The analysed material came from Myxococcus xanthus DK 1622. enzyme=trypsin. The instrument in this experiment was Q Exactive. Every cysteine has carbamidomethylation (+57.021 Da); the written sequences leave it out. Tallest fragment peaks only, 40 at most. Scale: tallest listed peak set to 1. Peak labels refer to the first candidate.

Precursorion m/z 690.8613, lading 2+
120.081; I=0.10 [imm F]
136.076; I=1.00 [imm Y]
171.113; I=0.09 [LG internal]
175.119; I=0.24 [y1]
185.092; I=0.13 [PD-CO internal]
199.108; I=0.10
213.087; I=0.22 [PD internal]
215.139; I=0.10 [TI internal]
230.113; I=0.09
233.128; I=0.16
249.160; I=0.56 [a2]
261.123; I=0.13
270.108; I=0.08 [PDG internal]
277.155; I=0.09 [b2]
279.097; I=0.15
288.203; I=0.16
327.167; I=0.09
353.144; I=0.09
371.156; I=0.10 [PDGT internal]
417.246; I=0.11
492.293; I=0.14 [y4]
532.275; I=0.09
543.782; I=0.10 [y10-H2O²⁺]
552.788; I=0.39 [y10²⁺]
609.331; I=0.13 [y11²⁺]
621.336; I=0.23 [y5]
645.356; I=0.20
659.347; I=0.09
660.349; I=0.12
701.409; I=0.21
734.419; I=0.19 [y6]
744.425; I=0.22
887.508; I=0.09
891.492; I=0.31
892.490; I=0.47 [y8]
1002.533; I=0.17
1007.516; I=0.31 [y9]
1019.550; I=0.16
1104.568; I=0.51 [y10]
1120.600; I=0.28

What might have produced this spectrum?
YLPDGTIEFLGR
ID confidence: 99%
Probably co-isolated: YPTQFVIDELR, 2+, precursor 690.86. Ions: b2 261.123, y2 288.203, y3 417.246, y4 532.275, y5 645.356, y6 744.425, y7 891.492, y8 1019.550, y9 1120.600